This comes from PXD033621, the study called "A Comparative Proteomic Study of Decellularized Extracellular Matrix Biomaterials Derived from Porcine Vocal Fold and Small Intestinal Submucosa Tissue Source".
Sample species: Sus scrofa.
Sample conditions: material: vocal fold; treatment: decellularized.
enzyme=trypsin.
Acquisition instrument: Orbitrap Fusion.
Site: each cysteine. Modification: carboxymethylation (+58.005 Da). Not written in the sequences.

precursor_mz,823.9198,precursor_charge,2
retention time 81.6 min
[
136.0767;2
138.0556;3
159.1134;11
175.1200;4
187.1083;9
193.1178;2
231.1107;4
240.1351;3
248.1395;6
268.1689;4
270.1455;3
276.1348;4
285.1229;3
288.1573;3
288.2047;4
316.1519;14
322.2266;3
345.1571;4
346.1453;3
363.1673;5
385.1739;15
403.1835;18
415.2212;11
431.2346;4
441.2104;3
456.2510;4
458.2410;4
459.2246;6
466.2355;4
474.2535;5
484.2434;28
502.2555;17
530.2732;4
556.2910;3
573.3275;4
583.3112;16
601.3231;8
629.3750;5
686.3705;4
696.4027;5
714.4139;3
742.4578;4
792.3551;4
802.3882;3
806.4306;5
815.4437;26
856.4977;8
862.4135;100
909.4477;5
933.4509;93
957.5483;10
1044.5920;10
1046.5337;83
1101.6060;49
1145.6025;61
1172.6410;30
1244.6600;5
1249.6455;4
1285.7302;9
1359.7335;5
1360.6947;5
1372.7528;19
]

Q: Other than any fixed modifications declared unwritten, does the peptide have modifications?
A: No, nothing to report.

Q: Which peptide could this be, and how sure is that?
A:
- SVTDVVIAPLCTSAGR [0.90]

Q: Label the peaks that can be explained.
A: 175.1200: y1, 862.4135: y8, 933.4509: y9, 1046.5337: y10, 1145.6025: y11, 1244.6600: y12, 187.1083: b2, 288.1573: b3, 403.1835: b4, 502.2555: b5, 601.3231: b6, 714.4139: b7, 270.1455: b3-H2O, 385.1739: b4-H2O, 484.2434: b5-H2O, 583.3112: b6-H2O, 696.4027: b7-H2O, 159.1134: a2, 573.3275: a6, 316.1519: internal VTD, 415.2212: internal VTDV
Probably co-isolated: QFSLAGSTNLNGGLLR, 2+, precursor 824.44. Ions: 276.1348: b2, 288.2047: y2, 363.1673: b3, 629.3750: y6, 742.4578: y7, 957.5483: y9, 1044.5920: y10, 1101.6060: y11, 1172.6410: y12, 1285.7302: y13, 1360.6947: b14, 1372.7528: y14